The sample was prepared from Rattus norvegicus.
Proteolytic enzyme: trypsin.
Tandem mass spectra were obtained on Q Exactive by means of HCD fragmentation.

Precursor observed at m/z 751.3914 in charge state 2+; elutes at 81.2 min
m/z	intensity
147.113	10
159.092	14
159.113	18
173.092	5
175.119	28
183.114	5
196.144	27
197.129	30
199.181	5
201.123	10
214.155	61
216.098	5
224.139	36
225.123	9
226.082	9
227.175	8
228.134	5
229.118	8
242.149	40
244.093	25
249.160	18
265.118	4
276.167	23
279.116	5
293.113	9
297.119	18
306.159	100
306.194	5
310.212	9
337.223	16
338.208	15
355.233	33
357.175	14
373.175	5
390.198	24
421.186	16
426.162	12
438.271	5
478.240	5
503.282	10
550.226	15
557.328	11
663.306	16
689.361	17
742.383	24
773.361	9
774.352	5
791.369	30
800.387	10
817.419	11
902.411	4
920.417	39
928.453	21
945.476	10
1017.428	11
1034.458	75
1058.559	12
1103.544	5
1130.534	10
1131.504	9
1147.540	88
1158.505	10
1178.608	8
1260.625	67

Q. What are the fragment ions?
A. y1 +R (175.119), y2 +M (306.159), y3 +D (421.186), y4 +E (550.226), y5 +L (663.306), y6 +Q (791.369), y7 +E (920.417), y8 +N (1034.458), y9 +L (1147.540), y10 +I (1260.625), b2 +QL (242.149), b3 +I (355.233), y6-H2O (773.361), y6-NH3 (774.352), y7-H2O (902.411), y8-NH3 (1017.428), b2-H2O (224.139), b2-NH3 (225.123), b3-H2O (337.223), b3-NH3 (338.208), b10-H2O (1178.608), a2 (214.155), p-H2O++ (742.383), internal LI-CO (199.181), internal NE-CO (216.098), internal NE-H2O (226.082), internal LI (227.175), internal LN (228.134), internal NE (244.093), internal LNE (357.175)

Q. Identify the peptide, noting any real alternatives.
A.
1. QLILNEQLEDMR (0.99)
Likely also present: EANELQQWINEK (2+), giving y1 (147.113), y3 (390.198), y4 (503.282), y5 (689.361), y6 (817.419), y7 (945.476), y8 (1058.559)